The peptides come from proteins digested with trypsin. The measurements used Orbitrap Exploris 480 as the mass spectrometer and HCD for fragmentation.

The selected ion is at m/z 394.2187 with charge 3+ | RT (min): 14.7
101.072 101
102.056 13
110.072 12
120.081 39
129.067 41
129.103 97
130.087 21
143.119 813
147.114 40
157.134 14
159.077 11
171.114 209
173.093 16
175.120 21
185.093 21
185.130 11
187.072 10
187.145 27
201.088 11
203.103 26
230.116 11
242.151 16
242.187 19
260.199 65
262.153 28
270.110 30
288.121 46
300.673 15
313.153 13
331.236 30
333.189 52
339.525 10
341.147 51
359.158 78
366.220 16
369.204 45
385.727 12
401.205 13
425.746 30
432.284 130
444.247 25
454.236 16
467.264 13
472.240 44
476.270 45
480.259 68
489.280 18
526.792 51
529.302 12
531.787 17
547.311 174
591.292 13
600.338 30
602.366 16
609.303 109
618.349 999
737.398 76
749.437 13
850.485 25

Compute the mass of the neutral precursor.
The m/z less the proton mass (1.00728), all multiplied by 3, is 1179.634 Da.

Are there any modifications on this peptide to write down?
The answer is no.

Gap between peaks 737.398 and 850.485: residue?
Gap 113.087: leucine or isoleucine (L/I), residue mass 113.084.

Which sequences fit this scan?
- GATTLKEFASR, 99%

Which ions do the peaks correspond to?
{"101.072": "a_2", "102.056": "immonium E", "120.081": "immonium F", "129.067": "b_2", "175.120": "y_1", "230.116": "b_3", "262.153": "y_2", "313.153": "b_4-H2O", "333.189": "y_3", "369.204": "y_6++", "425.746": "y_7++", "444.247": "b_5", "467.264": "y_8-H2O++", "476.270": "y_8++", "480.259": "y_4", "526.792": "y_9++", "591.292": "y_5-H2O", "609.303": "y_5", "737.398": "y_6", "850.485": "y_7"}

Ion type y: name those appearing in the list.
y1, y2, y3, y4, y5, y6, y7, y8 and y9.